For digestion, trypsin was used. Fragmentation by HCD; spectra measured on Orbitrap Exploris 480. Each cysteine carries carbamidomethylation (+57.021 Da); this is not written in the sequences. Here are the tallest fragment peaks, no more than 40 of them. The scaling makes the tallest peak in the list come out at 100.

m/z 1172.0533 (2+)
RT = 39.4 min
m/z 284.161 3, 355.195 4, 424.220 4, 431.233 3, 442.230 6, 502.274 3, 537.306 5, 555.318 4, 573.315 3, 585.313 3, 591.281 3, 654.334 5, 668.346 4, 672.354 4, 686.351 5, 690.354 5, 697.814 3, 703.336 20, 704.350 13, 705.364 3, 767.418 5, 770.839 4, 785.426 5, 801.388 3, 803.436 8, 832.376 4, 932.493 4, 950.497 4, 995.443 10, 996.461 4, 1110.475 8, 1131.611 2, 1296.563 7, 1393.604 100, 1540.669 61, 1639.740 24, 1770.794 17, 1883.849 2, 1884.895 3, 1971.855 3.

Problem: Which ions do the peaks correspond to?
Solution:
- 284.16: b3-H2O
- 355.20: b4-H2O
- 431.23: int SLMV
- 442.23: b5-H2O
- 555.32: b6-H2O
- 573.32: b6
- 686.35: b7-H2O
- 703.34: y7
- 770.84: y13++
- 785.43: b8-H2O
- 803.44: b8
- 832.38: y8
- 932.49: b9-H2O
- 950.50: b9
- 995.44: y9
- 1110.48: y10
- 1296.56: y11
- 1393.60: y12
- 1540.67: y13
- 1639.74: y14
- 1770.79: y15
- 1883.85: y16

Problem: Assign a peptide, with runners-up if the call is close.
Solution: LSTASLMVFPWDYEPSTGDAR
P(correct): 0.99

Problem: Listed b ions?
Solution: b6, b8 and b9.

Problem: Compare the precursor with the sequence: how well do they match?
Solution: The calculated m/z comes out at 1172.0517, for an error of +1.3 ppm.

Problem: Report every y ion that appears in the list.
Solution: y7, y8, y9, y10, y11, y12, y13, y14, y15 and y16.

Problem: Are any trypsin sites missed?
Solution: None.